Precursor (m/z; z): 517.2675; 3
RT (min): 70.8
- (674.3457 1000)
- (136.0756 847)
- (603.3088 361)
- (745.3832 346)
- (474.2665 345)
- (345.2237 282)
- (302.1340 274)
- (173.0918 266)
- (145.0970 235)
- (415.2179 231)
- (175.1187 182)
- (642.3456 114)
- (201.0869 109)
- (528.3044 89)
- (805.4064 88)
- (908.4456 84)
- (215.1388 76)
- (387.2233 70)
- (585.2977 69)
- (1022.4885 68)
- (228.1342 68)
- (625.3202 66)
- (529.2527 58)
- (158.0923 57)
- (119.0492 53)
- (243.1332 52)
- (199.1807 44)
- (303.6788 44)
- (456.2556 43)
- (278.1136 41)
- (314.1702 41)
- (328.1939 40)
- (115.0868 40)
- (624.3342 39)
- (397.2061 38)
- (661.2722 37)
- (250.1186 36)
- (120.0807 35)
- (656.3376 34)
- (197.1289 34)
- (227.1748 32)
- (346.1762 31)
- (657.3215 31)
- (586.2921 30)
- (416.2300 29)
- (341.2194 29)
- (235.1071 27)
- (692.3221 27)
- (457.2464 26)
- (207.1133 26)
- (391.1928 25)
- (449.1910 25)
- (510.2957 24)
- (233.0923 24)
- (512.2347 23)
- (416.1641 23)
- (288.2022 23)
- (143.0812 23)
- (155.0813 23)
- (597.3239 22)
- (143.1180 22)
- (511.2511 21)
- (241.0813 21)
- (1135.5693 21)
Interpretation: TAEIINYAAEEGLR - 0.99
Elemental formula: C67H108N18O24; Precursor error: +1.5 ppm; Share of listed intensity explained: 91%; Bond coverage: 12 of 13; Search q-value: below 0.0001; From protein: NADP-dependent glyceraldehyde-3-phosphate dehydrogenase (gapN, Q59931); Protein positions: 104-117; Observed mass: 1548.781 Da; Order not shown by the fragments: T1-A2
Peak annotations: 115.0868 internal AA-CO, 136.0756 imm. Y, 143.0812 internal AA, 145.0970 a2, 155.0813 b2-H2O, 158.0923 y1-NH3, 173.0918 b2, 175.1187 y1, 199.1807 internal II-CO, 201.0869 internal AE, 207.1133 internal YA-CO, 215.1388 internal EI-CO, 227.1748 internal II, 228.1342 internal IN, 235.1071 internal YA, 243.1332 internal EI, 250.1186 internal NY-CO, 278.1136 internal NY, 288.2022 y2, 302.1340 b3, 314.1702 internal AEI, 328.1939 y3-NH3, 341.2194 internal IIN, 345.2237 y3, 387.2233 a4, 397.2061 b4-H2O, 415.2179 b4, 456.2556 y4-H2O, 474.2665 y4, 510.2957 b5-H2O, 528.3044 b5, 585.2977 y5-H2O, 603.3088 y5, 624.3342 b6-H2O, 625.3202 b6-NH3, 642.3456 b6, 656.3376 y6-H2O, 657.3215 y6-NH3, 674.3457 y6, 745.3832 y7, 805.4064 b7, 908.4456 y8, 1022.4885 y9, 1135.5693 y10

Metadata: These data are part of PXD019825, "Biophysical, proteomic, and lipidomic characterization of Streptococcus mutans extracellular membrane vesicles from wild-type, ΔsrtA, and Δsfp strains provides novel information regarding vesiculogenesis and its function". The specimen is from Streptococcus mutans serotype C. Sample conditions: material: cytoplasmic membrane; medium: Terleckyj defined medium; genotype: wild type. Proteins were cut into peptides with trypsin. The experiment used Q Exactive HF as its mass spectrometer.